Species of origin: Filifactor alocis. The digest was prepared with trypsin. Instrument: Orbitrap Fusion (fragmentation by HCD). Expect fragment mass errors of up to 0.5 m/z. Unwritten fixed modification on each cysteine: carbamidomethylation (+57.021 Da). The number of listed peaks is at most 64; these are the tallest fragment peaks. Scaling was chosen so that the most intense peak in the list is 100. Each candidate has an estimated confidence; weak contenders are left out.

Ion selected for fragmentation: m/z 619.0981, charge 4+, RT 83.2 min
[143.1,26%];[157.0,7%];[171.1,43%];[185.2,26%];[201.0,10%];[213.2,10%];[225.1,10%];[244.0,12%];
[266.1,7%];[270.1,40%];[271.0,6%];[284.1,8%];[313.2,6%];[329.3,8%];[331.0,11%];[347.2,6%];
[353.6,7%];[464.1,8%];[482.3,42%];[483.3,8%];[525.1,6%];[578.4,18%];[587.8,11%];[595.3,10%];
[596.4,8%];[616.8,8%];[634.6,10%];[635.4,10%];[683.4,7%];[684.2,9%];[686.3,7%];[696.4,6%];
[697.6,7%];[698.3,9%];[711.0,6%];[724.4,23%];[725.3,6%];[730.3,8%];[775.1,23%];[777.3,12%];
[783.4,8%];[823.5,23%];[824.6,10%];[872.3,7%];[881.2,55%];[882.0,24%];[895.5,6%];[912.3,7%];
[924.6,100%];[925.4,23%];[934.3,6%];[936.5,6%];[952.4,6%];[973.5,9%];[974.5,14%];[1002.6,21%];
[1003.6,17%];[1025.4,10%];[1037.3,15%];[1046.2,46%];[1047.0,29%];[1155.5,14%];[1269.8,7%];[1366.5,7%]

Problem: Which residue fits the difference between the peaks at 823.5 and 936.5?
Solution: Measured gap 113.0 versus residue mass 113.1: a match to leucine or isoleucine (L/I).

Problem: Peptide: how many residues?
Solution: Peptide length = 23 residues.

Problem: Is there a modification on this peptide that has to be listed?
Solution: No, none to report.

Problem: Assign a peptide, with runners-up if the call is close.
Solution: GLVISGVSPDDRLVEIVEIPTHK, 0.99

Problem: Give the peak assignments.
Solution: [(143.1, "a2"), (171.1, "b2"), (266.1, "y2-H2O"), (270.1, "b3"), (284.1, "y2"), (482.3, "y4"), (483.3, "y4 M+1"), (578.4, "y5-NH3"), (587.8, "y15 3+"), (595.3, "y5"), (616.8, "y16 3+"), (724.4, "y6"), (725.3, "y6 M+1"), (775.1, "y13 2+"), (823.5, "y7"), (824.6, "y7 M+1"), (881.2, "y15 2+"), (924.6, "y16 2+"), (936.5, "y8"), (974.5, "y17 2+"), (1002.6, "y18 2+"), (1037.3, "y19-H2O 2+"), (1046.2, "y19 2+")]

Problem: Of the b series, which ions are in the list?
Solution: b2 and b3.

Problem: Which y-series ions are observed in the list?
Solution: y2, y4, y5, y6, y7, y8, y13, y15, y16, y17, y18 and y19.

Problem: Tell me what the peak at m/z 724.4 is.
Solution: The ion y6 accounts for m/z 724.4: the last 6 residues (EIPTHK), charge 1+.